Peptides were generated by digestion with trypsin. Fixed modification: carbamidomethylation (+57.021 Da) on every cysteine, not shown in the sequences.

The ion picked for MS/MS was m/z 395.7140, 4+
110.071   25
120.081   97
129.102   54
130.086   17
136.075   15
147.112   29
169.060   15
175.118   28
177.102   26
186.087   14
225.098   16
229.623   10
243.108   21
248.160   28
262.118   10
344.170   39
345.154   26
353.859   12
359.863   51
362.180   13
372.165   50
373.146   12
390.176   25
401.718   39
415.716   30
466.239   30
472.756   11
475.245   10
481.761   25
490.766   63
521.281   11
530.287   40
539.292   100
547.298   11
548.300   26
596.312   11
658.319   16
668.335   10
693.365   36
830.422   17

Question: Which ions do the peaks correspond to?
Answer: 147.112 y_1 +K, 248.160 y_2 +T, 668.335 y_6, 490.766 y_9++ +GVR, 539.292 y_10++ +P, 359.863 y_10+++, 186.087 b_2 +QG, 243.108 b_3 +G, 390.176 b_4 +F, 129.102 y_1-H2O, 130.086 y_1-NH3, 481.761 y_9-H2O++, 530.287 y_10-H2O++, 169.060 b_2-NH3, 225.098 b_3-H2O, 372.165 b_4-H2O, 373.146 b_4-NH3, 362.180 a_4, 262.118 internal GGF, 110.071 imm H, 120.081 imm F

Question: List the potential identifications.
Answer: QGGFIPGVRPGEHTK (near certain)

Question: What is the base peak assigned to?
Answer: The ion at m/z 539.292 is y_10++, corresponding to the last 10 residues (PGVRPGEHTK), charge 2+.